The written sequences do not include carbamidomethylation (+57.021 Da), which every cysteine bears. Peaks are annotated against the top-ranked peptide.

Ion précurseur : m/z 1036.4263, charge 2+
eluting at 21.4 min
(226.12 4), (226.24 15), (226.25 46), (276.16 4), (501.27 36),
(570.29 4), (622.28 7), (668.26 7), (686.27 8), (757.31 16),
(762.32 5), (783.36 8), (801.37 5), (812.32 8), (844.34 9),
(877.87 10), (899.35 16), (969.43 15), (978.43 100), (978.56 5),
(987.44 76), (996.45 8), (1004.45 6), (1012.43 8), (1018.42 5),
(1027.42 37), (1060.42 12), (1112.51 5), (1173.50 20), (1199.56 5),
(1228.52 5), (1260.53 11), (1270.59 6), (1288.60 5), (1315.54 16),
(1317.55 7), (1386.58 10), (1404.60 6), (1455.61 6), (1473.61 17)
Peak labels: y2 (276.16), y4 (501.27), y5 (668.26), y7 (812.32), y8 (899.35), y9 (1012.43), y11 (1228.52), y12 (1315.54), y13 (1386.58), y14(2+) (762.32), y17(2+) (877.87), b7 (686.27), b8 (757.31), b9 (844.34), b11 (1060.42), b12 (1173.50), b13 (1260.53), b14 (1317.55), b15 (1404.60), y5-H3PO4 (570.29), y8-H3PO4 (801.37), y13-H3PO4 (1288.60), b16-H3PO4 (1473.61), p-H3PO4(2+) (987.44), p-H2O(2+) (1027.42), int PQ (226.12)
Best candidate: STEGSSHASSEISGSS(+79.97)PQEK [very likely]
Mods: phosphorylation on S16
Monoisotopic mass: 2070.8379 Da
Explained intensity: 61%
Bonds covered: 12 of 19
Precursor neutral mass: 2070.838 Da

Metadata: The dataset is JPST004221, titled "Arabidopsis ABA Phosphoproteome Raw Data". In terms of species, the sample is from Arabidopsis thaliana. Experimental condition: strain: Col-0; genotype: wild type; material: shoot; treatment: abscisic acid (ABA); dose: 50 µM; time: 90 min; extract: phosphopeptide enrichment (HAMMOC). The digest was prepared with trypsin. Spectra from Q Exactive, fragmentation method HCD.